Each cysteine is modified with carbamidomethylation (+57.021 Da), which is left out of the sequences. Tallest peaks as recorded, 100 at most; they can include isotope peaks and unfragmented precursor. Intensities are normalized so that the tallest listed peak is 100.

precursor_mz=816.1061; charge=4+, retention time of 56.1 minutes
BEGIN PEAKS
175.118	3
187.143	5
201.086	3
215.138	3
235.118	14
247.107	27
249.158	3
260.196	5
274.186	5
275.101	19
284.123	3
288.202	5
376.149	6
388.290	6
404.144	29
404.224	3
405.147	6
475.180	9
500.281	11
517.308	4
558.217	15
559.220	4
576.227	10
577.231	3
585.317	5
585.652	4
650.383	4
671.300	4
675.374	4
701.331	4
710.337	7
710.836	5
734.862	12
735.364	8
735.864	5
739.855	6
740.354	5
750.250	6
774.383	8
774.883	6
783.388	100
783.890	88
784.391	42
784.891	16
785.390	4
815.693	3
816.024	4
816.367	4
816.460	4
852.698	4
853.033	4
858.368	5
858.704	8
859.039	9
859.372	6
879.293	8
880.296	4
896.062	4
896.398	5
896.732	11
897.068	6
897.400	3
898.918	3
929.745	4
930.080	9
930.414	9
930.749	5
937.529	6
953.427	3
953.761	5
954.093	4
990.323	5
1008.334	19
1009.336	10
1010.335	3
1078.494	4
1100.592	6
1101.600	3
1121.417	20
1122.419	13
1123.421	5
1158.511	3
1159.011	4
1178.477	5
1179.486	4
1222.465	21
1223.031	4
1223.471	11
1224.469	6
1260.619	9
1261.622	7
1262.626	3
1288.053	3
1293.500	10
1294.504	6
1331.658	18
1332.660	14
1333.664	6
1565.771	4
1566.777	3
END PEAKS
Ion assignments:
* 260.196 = y2
* 388.290 = y3
* 650.383 = y5
* 937.529 = y8
* 1100.592 = y9
* 1260.619 = y10
* 1331.658 = y11
* 734.862 = y12^2+
* 1565.771 = y13
* 783.388 = y13^2+
* 858.368 = y21^3+
* 896.062 = y22^3+
* 929.745 = y23^3+
* 953.427 = y24^3+
* 275.101 = b2
* 404.144 = b3
* 475.180 = b4
* 576.227 = b5
* 774.383 = y13-18^2+
* 558.217 = b5-18
* 671.300 = b6-18
* 247.107 = a2
* 376.149 = a3
* 187.143 = internal TL-28
* 201.086 = internal EA
* 215.138 = internal TL
* 235.118 = internal PH
* 405.147 = b3 isotope
* 559.220 = b5-18 isotope
* 577.231 = b5 isotope
* 735.364 = y12^2+ isotope
* 735.864 = y12^2+ 2nd isotope
* 774.883 = y13-18^2+ isotope
* 783.890 = y13^2+ isotope
* 784.391 = y13^2+ 2nd isotope
* 784.891 = y13^2+ 3rd isotope
* 858.704 = y21^3+ isotope
* 859.039 = y21^3+ 2nd isotope
* 859.372 = y21^3+ 3rd isotope
* 896.398 = y22^3+ isotope
* 896.732 = y22^3+ 2nd isotope
* 897.068 = y22^3+ 3rd isotope
* 930.080 = y23^3+ isotope
* 930.414 = y23^3+ 2nd isotope
* 930.749 = y23^3+ 3rd isotope
* 953.761 = y24^3+ isotope
* 954.093 = y24^3+ 2nd isotope
* 1101.600 = y9 isotope
* 1261.622 = y10 isotope
* 1262.626 = y10 2nd isotope
* 1332.660 = y11 isotope
* 1333.664 = y11 2nd isotope
* 1566.777 = y13 isotope
Assignment: [Glu->pyro-Glu]-EYEATLEECCAKDDPHACYSTVFDKLK
Confidence in the match: 0.75

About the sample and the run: Species of origin: Mus musculus. The sample: material: neutrophils; treatment: fMLP; bait GST-Rac1-G15A; extract: GST-Rac1-G15A pull-down, high-pH reversed-phase fractions. Digested with trypsin. Mass spectrometer: Orbitrap Fusion Lumos. Fragmentation method: HCD.